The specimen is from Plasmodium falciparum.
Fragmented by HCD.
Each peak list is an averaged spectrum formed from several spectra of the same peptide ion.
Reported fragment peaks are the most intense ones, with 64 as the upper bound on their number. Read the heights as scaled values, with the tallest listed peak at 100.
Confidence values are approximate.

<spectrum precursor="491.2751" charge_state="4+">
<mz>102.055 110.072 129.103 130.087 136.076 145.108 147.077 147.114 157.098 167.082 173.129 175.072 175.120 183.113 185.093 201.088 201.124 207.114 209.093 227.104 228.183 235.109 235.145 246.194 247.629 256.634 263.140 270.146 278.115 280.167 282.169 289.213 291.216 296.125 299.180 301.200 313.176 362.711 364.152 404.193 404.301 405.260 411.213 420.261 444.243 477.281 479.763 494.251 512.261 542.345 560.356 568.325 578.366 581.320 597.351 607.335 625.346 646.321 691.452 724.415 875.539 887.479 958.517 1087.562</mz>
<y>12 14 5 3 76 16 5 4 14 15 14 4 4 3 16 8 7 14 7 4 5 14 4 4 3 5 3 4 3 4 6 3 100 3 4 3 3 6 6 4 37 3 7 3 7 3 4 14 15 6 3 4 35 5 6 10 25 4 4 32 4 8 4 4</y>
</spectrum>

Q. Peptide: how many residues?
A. A total of 15 residues.

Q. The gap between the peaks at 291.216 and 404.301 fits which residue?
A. Observed difference: 113.085. Matching residue: leucine or isoleucine (L/I). Residue mass: 113.084.

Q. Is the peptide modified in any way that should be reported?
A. Yes, this peptide has an iTRAQ 4-plex tag on the N-terminus and an iTRAQ 4-plex tag on K15.

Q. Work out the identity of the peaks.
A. {"102.055": "imm E", "110.072": "imm H", "136.076": "imm Y", "145.108": "intact tag", "147.077": "internal-SS-CO", "157.098": "internal-PS-CO", "167.082": "internal-PS-H2O", "173.129": "internal-SI-CO", "175.072": "internal-SS", "183.113": "internal-SI-H2O", "185.093": "internal-PS", "201.088": "internal-AE", "201.124": "internal-SI", "207.114": "internal-YA-CO", "209.093": "internal-EP-H2O", "227.104": "internal-EP", "235.109": "internal-YA", "235.145": "internal-VY-CO", "247.629": "b3-H2O++", "256.634": "b3++", "263.140": "internal-VY", "282.169": "b1", "291.216": "y1", "313.176": "b4++", "362.711": "b5++", "364.152": "internal-YAE", "404.301": "y2", "411.213": "b2", "444.243": "b6++", "479.763": "b7++", "494.251": "b3-H2O", "512.261": "b3", "560.356": "y4-H2O", "578.366": "y4", "597.351": "a4", "607.335": "b4-H2O", "625.346": "b4", "691.452": "y5", "724.415": "b5", "875.539": "y7", "887.479": "b6", "958.517": "b7", "1087.562": "b8"}

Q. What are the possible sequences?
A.
  [iTRAQ4plex]-HETLVYAEPSISSLK[iTRAQ4plex] (confident, 99%)

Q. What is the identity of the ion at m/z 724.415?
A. The annotation at m/z 724.415 is b5, which stands for the first 5 residues (HETLV), charge 1+.